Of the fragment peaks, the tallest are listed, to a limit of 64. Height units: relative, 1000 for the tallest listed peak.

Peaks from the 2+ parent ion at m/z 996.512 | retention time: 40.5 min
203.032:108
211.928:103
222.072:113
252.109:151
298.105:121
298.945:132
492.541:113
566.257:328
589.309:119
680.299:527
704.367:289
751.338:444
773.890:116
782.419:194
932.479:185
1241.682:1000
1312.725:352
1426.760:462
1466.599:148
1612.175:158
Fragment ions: 704.367 is y7, 932.479 is y9, 1241.682 is y12, 1312.725 is y13, 1426.760 is y14, 782.419 is y15^2, 566.257 is b5, 680.299 is b6, 751.338 is b7, 298.105 is b3-18, 252.109 is int HN
Ranked matches:
1. [Acetyl]-ADSLHNAPIVLDNGSGTIR - 0.90
Mods: acetylation on the N-terminus; Chemical formula: C84H138N26O30; Share of listed intensity explained: 78%; Taxon: Chaetomium thermophilum; Residues whose order the peaks leave open: A1-L4, P8-V10, L11-D12, N13-R19

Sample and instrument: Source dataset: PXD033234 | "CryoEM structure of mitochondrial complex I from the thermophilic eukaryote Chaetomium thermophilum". Species sampled: Thermochaetoides thermophila. The sample: material: purified mitochondrial complex I. The proteins underwent trypsin digestion. Mass spectrometer Orbitrap Fusion Lumos, fragmentation HCD.